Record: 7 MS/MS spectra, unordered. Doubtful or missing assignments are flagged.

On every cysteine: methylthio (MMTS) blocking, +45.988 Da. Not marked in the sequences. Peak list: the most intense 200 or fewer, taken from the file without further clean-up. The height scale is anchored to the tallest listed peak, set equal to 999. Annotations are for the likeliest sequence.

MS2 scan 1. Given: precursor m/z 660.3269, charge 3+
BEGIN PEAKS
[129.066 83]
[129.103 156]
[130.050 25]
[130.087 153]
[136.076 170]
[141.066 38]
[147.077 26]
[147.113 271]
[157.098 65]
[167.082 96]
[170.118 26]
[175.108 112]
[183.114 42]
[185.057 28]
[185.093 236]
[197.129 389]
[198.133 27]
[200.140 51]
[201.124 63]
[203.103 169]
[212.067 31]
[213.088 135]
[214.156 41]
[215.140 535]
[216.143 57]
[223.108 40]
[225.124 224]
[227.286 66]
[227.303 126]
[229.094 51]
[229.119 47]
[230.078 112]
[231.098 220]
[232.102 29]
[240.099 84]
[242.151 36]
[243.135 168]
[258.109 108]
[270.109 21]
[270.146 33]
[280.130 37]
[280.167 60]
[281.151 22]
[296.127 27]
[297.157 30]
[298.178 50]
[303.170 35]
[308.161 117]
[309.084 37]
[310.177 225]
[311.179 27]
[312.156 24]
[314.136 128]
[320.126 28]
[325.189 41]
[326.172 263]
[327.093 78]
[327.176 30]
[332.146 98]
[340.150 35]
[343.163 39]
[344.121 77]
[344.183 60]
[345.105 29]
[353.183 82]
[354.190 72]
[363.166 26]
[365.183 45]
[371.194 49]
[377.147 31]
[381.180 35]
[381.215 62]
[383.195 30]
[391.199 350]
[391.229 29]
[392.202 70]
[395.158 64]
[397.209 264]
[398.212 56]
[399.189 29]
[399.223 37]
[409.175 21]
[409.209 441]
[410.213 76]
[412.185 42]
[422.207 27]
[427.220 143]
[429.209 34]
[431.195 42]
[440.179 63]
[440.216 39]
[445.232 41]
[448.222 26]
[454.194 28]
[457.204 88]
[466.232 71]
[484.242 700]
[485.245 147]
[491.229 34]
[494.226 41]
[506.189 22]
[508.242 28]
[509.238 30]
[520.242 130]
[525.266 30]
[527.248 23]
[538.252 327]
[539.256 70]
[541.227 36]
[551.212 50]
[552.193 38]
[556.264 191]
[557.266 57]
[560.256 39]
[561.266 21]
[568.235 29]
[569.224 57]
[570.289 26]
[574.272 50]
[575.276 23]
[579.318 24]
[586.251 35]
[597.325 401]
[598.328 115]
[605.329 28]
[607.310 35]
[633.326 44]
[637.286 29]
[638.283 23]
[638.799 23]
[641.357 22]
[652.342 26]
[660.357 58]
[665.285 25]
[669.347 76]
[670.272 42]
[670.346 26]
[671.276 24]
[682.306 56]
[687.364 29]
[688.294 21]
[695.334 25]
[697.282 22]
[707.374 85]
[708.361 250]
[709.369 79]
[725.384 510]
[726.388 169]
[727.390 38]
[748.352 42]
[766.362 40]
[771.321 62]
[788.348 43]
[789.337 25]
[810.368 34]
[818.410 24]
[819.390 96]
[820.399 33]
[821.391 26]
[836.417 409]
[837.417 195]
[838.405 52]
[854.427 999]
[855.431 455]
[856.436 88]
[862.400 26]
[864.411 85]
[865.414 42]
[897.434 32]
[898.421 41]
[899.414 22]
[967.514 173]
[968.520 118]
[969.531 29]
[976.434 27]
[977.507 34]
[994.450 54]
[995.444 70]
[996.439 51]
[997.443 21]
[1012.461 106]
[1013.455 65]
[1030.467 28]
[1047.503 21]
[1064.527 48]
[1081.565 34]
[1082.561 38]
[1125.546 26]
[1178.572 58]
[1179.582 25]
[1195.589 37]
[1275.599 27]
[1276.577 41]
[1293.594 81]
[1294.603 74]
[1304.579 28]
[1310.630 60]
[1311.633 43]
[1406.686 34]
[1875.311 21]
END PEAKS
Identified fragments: no assignments
Peptide: no reliable match

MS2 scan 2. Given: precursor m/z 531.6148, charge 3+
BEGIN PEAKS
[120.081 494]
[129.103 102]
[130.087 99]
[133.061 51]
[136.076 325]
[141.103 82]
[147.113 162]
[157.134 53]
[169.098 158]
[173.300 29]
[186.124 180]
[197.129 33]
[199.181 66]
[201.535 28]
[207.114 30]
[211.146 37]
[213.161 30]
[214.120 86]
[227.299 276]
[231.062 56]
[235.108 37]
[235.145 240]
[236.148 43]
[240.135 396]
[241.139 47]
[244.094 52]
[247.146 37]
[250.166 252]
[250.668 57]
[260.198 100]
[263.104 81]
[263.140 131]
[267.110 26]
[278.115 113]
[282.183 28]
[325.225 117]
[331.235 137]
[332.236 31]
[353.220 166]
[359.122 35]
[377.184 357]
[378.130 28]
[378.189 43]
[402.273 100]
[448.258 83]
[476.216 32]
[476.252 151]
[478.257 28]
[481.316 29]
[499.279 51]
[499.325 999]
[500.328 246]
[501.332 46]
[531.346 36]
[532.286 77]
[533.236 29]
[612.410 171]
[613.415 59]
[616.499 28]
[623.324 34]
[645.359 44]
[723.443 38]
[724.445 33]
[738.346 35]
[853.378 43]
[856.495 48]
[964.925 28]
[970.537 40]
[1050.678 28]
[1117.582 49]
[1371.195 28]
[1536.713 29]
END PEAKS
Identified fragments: 147.11 = y1 | 260.20 = y2 | 331.24 = y3 | 402.27 = y4 | 499.33 = y5 | 250.17 = y5(2+) | 612.41 = y6 | 263.14 = b2 | 377.18 = b3 | 476.25 = b4 | 623.32 = b5 | 738.35 = b6 | 853.38 = b7 | 129.10 = y1-18 | 130.09 = y1-17 | 723.44 = y7-17 | 235.15 = a2 | 448.26 = a4 | 141.10 = internal PA-28 | 169.10 = internal PA | 186.12 = internal NV-28 | 211.15 = internal LP | 214.12 = internal NV | 231.06 = internal DN[+0.9840] | 235.11 = internal FD-28 | 240.14 = internal PAA | 244.09 = internal N[+0.9840]Q | 247.15 = internal VF | 263.10 = internal FD | 278.12 = internal YN | 282.18 = internal LPA | 353.22 = internal LPAA | 359.12 = internal DN[+0.9840]Q | 378.13 = internal FDN[+0.9840] | 476.22 = internal NVFD | 120.08 = F immonium | 136.08 = Y immonium | 236.15 = a2 M+1 | 241.14 = internal PAA M+1 | 250.67 = y5(2+) M+1 | 332.24 = y3 M+1 | 378.19 = b3 M+1 | 500.33 = y5 M+1 | 501.33 = y5 M+2 | 613.42 = y6 M+1 | 724.45 = y7-17 M+1
Peptide: VYNVFDN[+0.9840]QLPAALK
Estimated confidence: 95%

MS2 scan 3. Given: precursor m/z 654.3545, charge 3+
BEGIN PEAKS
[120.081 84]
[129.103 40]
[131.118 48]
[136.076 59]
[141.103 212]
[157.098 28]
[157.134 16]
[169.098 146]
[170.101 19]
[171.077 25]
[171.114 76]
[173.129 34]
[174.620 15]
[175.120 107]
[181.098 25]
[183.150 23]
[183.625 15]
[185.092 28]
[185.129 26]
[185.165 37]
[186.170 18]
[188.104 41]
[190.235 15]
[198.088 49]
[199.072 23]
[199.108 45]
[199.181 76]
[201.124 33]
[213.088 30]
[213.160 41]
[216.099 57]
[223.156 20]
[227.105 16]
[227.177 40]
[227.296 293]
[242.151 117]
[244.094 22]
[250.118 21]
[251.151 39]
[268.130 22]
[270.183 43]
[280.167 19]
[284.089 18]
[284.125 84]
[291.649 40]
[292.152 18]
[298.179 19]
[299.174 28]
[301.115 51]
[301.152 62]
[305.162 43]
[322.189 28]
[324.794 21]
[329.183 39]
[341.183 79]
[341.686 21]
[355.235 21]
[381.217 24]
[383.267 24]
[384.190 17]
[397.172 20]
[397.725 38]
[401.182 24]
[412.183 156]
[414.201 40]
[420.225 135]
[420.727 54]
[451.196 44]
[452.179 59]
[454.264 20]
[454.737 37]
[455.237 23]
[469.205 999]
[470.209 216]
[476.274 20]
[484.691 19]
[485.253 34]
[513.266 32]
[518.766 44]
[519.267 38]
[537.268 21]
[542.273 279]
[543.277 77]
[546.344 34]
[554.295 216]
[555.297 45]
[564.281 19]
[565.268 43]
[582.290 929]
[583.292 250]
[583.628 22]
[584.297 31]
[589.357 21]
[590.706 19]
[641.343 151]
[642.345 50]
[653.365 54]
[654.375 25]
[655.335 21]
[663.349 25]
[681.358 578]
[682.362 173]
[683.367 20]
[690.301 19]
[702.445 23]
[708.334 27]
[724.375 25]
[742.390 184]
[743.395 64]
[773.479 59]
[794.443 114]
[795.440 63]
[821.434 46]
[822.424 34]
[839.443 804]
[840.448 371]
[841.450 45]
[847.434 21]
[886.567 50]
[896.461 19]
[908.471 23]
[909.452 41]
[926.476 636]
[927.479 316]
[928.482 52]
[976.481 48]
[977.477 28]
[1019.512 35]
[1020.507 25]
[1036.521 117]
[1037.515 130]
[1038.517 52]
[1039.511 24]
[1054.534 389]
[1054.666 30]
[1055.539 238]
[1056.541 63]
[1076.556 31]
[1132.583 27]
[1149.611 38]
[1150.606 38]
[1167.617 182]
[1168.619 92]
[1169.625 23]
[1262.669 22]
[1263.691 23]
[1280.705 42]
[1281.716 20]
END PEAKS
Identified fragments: 175.12 = y1 | 322.19 = y2 | 485.25 = y3 | 542.27 = y4 | 641.34 = y5 | 742.39 = y6 | 839.44 = y7 | 420.23 = y7(2+) | 926.48 = y8 | 1054.53 = y9 | 1167.62 = y10 | 1280.71 = y11 | 169.10 = b2 | 284.13 = b3 | 412.18 = b4 | 469.21 = b5 | 582.29 = b6 | 681.36 = b7 | 794.44 = b8 | 305.16 = y2-17 | 724.38 = y6-18 | 821.43 = y7-18 | 822.42 = y7-17 | 908.47 = y8-18 | 909.45 = y8-17 | 454.74 = y8-18(2+) | 1036.52 = y9-18 | 1037.52 = y9-17 | 518.77 = y9-18(2+) | 1149.61 = y10-18 | 451.20 = b5-18 | 452.18 = b5-17 | 564.28 = b6-18 | 565.27 = b6-17 | 663.35 = b7-18 | 141.10 = a2 | 384.19 = a4 | 554.30 = a6 | 653.37 = a7 | 129.10 = internal VG-28 | 157.10 = internal VG | 171.11 = internal GL | 173.13 = internal TV-28 | 181.10 = internal PT-18 | 185.09 = internal SP | 185.17 = internal LV-28 | 188.10 = internal QS-28 | 198.09 = internal QS-18 | 199.11 = internal PT | 199.18 = internal IL-28 | 201.12 = internal TV | 213.16 = internal LV | 216.10 = internal QS | 227.18 = internal IL | 242.15 = internal LQ | 244.09 = internal DQ | 270.18 = internal GLV | 280.17 = internal PTV-18 | 298.18 = internal PTV | 299.17 = internal QGL | 301.12 = internal DQG | 329.18 = internal LQS | 355.24 = internal ILQ | 383.27 = internal GLVI | 414.20 = internal DQGL | 120.08 = F immonium | 136.08 = Y immonium | 170.10 = b2 M+1 | 420.73 = y7(2+) M+1 | 455.24 = y8-18(2+) M+1 | 470.21 = b5 M+1 | 519.27 = y9-18(2+) M+1 | 543.28 = y4 M+1 | 555.30 = a6 M+1 | 583.29 = b6 M+1 | 584.30 = b6 M+2 | 642.35 = y5 M+1 | 682.36 = b7 M+1 | 683.37 = b7 M+2 | 743.40 = y6 M+1 | 795.44 = b8 M+1 | 840.45 = y7 M+1 | 841.45 = y7 M+2 | 927.48 = y8 M+1 | 928.48 = y8 M+2 | 1038.52 = y9-17 M+1 | 1055.54 = y9 M+1 | 1056.54 = y9 M+2 | 1150.61 = y10-18 M+1 | 1168.62 = y10 M+1 | 1169.63 = y10 M+2 | 1281.72 = y11 M+1
Peptide: [+26.0157]-AADQGLVILQSPTVGYFR
Estimated confidence: 85%

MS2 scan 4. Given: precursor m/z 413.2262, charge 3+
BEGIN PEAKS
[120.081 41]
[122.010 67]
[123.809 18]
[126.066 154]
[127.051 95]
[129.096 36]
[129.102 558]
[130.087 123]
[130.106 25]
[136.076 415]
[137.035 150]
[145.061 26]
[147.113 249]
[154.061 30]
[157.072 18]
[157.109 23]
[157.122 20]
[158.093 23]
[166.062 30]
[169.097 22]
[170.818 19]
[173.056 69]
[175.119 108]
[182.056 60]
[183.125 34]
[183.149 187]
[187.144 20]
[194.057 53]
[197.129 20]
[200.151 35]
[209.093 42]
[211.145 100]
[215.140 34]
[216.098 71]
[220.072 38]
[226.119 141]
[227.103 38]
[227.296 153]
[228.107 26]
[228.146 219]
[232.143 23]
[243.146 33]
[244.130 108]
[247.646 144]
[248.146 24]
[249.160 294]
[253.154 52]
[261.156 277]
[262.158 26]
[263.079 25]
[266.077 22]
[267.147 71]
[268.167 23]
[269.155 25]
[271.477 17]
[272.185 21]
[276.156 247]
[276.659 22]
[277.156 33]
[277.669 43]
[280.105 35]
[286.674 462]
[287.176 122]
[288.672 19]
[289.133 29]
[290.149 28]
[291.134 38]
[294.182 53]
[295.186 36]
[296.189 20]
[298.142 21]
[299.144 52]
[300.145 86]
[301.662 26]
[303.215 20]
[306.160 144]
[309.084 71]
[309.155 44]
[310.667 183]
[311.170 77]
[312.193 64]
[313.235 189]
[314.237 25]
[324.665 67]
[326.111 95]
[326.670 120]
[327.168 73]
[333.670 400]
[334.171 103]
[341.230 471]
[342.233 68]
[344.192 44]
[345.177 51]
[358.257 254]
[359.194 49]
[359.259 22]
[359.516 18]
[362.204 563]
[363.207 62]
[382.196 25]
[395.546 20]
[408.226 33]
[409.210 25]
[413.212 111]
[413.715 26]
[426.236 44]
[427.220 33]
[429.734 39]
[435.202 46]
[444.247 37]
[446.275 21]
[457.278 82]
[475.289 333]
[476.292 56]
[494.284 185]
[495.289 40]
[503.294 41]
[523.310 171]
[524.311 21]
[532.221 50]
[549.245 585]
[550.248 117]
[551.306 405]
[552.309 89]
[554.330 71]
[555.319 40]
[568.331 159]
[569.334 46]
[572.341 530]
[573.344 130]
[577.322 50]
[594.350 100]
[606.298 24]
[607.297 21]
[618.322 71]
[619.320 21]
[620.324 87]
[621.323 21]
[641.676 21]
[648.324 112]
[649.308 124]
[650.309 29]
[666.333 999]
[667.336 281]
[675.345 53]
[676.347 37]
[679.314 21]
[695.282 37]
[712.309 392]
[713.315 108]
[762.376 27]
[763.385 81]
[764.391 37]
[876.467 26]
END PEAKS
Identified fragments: 147.11 = y1 | 261.16 = y2 | 362.20 = y3 | 475.29 = y4 | 572.34 = y5 | 286.67 = y5(2+) | 228.15 = b2 | 341.23 = b3 | 494.28 = b4 | 247.65 = b4(2+) | 551.31 = b5 | 276.16 = b5(2+) | 666.33 = b6 | 333.67 = b6(2+) | 763.39 = b7 | 382.20 = b7(2+) | 876.47 = b8 | 129.10 = y1-18 | 130.09 = y1-17 | 243.15 = y2-18 | 244.13 = y2-17 | 344.19 = y3-18 | 345.18 = y3-17 | 457.28 = y4-18 | 554.33 = y5-18 | 555.32 = y5-17 | 277.67 = y5-18(2+) | 648.32 = b6-18 | 649.31 = b6-17 | 324.67 = b6-18(2+) | 429.73 = b8-18(2+) | 200.15 = a2 | 313.24 = a3 | 523.31 = a5 | 145.06 = internal GD-28 | 173.06 = internal GD | 183.15 = internal PL-28 | 187.14 = internal LT-28 | 197.13 = internal LT-18 | 211.15 = internal PL | 215.14 = internal LT | 216.10 = internal TN | 267.15 = internal IH[+15.9949] | 294.18 = internal PLT-18 | 312.19 = internal PLT | 326.11 = internal H[+15.9949]GD | 426.24 = internal PLTN | 427.22 = internal DPLT | 130.11 = y1-18 M+1 | 248.15 = b4(2+) M+1 | 262.16 = y2 M+1 | 276.66 = b5(2+) M+1 | 287.18 = y5(2+) M+1 | 314.24 = a3 M+1 | 334.17 = b6(2+) M+1 | 342.23 = b3 M+1 | 363.21 = y3 M+1 | 476.29 = y4 M+1 | 495.29 = b4 M+1 | 524.31 = a5 M+1 | 552.31 = b5 M+1 | 573.34 = y5 M+1 | 650.31 = b6-17 M+1 | 667.34 = b6 M+1 | 764.39 = b7 M+1
Peptide: RAIH[+15.9949]GDPLTNK
Estimated confidence: 90%

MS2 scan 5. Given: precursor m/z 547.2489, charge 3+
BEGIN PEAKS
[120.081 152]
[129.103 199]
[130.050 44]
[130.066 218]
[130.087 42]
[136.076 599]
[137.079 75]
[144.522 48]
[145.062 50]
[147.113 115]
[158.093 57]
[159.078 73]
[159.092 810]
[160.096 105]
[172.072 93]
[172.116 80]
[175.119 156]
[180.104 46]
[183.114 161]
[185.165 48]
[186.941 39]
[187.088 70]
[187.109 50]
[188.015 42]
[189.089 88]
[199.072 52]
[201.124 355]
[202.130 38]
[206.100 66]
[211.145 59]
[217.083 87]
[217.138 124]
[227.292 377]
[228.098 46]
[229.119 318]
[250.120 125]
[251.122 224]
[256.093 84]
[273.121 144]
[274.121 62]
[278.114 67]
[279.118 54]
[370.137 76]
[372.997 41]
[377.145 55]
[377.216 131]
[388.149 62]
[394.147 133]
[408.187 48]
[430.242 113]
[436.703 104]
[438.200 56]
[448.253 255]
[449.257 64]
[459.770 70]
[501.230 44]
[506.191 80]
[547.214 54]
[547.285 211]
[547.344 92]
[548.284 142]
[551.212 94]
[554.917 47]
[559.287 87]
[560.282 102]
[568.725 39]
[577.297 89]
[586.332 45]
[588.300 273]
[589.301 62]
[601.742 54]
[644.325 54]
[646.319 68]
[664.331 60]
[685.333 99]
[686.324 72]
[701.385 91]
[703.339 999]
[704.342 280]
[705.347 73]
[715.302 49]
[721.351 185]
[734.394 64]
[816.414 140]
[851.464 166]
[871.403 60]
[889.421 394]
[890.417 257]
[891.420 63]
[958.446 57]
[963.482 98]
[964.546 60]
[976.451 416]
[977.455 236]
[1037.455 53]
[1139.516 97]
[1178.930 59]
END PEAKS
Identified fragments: no assignments
Peptide: no reliable match

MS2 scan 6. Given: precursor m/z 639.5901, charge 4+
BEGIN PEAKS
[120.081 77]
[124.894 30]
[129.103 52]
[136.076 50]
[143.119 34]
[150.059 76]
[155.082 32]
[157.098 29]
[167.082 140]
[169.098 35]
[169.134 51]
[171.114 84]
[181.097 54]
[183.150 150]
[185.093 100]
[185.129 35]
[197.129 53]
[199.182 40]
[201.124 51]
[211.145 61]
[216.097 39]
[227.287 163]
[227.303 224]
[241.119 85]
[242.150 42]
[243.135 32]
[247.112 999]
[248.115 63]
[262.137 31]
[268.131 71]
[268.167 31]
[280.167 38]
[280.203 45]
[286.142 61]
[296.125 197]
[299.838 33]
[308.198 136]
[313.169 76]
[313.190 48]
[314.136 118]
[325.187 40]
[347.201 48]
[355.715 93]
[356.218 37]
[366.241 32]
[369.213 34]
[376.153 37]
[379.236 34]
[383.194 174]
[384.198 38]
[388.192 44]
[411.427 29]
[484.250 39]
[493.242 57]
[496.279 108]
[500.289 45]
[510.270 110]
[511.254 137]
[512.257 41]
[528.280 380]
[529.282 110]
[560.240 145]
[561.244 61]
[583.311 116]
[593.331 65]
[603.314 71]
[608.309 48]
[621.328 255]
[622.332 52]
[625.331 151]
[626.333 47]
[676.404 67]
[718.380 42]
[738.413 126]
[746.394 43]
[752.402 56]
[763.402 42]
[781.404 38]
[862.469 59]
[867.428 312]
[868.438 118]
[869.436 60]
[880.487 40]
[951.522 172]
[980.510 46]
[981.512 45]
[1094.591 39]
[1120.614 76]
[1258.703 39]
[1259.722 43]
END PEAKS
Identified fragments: 150.06 = y1 | 247.11 = y2 | 376.15 = y3 | 560.24 = y5 | 867.43 = y8 | 171.11 = b2 | 242.15 = b3 | 313.19 = b4 | 528.28 = b6 | 625.33 = b7 | 738.41 = b8 | 1120.61 = b12 | 510.27 = b6-18 | 511.25 = b6-17 | 608.31 = b7-17 | 143.12 = a2 | 268.17 = internal PVA | 286.14 = internal VAD | 296.13 = internal PSE-18 | 308.20 = internal PIP | 314.14 = internal PSE | 325.19 = internal NPI | 369.21 = internal PTVA | 379.24 = internal APPI | 383.19 = internal PVAD | 496.28 = internal PVADI | 583.31 = internal PVADIS | 593.33 = internal PIPVAD | 621.33 = internal PPIPSE | 248.12 = y2 M+1 | 384.20 = internal PVAD M+1 | 512.26 = b6-17 M+1 | 529.28 = b6 M+1 | 561.24 = y5 M+1 | 622.33 = internal PPIPSE M+1 | 626.33 = b7 M+1 | 868.44 = y8 M+1 | 869.44 = y8 M+2
Peptide: IGAATNPIPVADISPTVAPPIPSEPM
Estimated confidence: 90%

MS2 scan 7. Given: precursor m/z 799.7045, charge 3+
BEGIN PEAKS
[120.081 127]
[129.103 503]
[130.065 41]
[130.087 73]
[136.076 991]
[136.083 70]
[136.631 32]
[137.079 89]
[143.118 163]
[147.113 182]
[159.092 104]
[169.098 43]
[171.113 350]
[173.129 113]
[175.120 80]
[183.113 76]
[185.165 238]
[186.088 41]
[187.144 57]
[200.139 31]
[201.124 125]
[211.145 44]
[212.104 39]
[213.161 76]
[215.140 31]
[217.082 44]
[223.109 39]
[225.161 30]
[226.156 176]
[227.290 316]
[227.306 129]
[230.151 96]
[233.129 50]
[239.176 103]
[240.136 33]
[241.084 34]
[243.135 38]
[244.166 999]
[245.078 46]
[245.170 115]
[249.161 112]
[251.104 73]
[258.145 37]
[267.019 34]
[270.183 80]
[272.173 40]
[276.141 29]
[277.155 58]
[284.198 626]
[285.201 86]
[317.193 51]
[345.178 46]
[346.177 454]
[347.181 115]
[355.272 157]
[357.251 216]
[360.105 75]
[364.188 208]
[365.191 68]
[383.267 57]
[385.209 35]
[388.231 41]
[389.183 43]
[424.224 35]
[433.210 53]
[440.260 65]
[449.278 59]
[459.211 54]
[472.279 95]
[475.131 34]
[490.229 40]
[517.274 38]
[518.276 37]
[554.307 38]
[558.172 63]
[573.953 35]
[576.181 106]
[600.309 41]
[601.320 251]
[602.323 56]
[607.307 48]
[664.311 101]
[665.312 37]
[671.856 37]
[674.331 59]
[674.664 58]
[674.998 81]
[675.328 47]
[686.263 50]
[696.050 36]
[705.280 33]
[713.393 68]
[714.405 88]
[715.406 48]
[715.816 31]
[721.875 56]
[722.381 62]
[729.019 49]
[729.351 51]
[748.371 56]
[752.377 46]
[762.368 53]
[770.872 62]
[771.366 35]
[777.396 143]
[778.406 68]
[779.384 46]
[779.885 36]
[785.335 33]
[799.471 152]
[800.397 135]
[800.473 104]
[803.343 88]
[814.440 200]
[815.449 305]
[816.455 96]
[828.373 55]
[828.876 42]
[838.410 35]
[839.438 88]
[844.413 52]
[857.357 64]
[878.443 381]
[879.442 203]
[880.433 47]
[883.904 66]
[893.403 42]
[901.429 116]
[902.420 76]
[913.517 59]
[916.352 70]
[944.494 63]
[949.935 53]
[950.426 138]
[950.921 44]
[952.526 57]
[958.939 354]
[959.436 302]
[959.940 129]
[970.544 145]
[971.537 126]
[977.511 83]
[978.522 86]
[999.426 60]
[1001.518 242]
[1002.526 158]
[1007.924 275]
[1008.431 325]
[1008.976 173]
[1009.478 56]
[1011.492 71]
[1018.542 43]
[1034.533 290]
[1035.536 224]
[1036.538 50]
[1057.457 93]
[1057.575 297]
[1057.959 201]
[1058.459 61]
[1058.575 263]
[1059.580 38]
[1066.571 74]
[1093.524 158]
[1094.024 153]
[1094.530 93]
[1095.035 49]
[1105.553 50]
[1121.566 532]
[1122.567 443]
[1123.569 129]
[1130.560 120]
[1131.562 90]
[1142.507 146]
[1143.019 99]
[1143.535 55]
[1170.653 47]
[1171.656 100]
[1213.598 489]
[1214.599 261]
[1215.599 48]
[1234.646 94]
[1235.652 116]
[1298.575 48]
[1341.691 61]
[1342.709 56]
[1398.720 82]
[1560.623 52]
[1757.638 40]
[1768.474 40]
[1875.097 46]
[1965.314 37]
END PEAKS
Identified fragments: 147.11 = y1 | 244.17 = y2 | 357.25 = y3 | 472.28 = y4 | 601.32 = y5 | 714.41 = y6 | 815.45 = y7 | 944.49 = y8 | 1001.52 = y9 | 1130.56 = y10 | 828.37 = y14(2+) | 1007.92 = y17(2+) | 1057.46 = y18(2+) | 1142.51 = y20(2+) | 171.11 = b2 | 284.20 = b3 | 383.27 = b4 | 129.10 = y1-18 | 130.09 = y1-17 | 226.16 = y2-18 | 1213.60 = y11-98 | 607.31 = y11-98(2+) | 1341.69 = y12-98 | 721.88 = y13-98(2+) | 779.38 = y14-98(2+) | 901.43 = y16-98(2+) | 958.94 = y17-98(2+) | 1093.52 = y20-98(2+) | 143.12 = a2 | 355.27 = a4 | 270.18 = internal GLV | 345.18 = internal DTK | 360.11 = internal DDE | 385.21 = internal GLVD | 459.21 = internal TIED | 475.13 = internal DDED | 245.17 = y2 M+1 | 285.20 = b3 M+1 | 602.32 = y5 M+1 | 715.41 = y6 M+1 | 722.38 = y13-98(2+) M+1 | 779.89 = y14-98(2+) M+1 | 816.46 = y7 M+1 | 828.88 = y14(2+) M+1 | 959.44 = y17-98(2+) M+1 | 959.94 = y17-98(2+) M+2 | 1002.53 = y9 M+1 | 1008.43 = y17(2+) M+1 | 1057.96 = y18(2+) M+1 | 1058.46 = y18(2+) M+2 | 1094.02 = y20-98(2+) M+1 | 1094.53 = y20-98(2+) M+2 | 1095.04 = y20-98(2+) M+3 | 1131.56 = y10 M+1 | 1214.60 = y11-98 M+1 | 1215.60 = y11-98 M+2
Peptide: LGLVDDEDTKT[+79.9663]EGETIEDLPK
Estimated confidence: 95%

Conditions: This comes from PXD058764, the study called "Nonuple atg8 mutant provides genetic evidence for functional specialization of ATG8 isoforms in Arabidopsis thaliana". Organism(s): Arabidopsis thaliana. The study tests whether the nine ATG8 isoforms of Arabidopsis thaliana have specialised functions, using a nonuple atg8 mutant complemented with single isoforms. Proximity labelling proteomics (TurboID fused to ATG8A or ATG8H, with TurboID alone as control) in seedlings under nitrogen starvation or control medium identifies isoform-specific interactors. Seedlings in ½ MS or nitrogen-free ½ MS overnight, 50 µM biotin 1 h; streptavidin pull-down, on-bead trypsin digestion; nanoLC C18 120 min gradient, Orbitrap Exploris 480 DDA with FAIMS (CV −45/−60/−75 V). Experimental condition: strain: Col-0; material: seedlings, 7-day-old; extract: streptavidin pull-down of biotinylated proteins, on-bead trypsin digest. The proteins were cleaved with trypsin. Acquisition details: instrument Orbitrap Exploris 480, fragmentation HCD.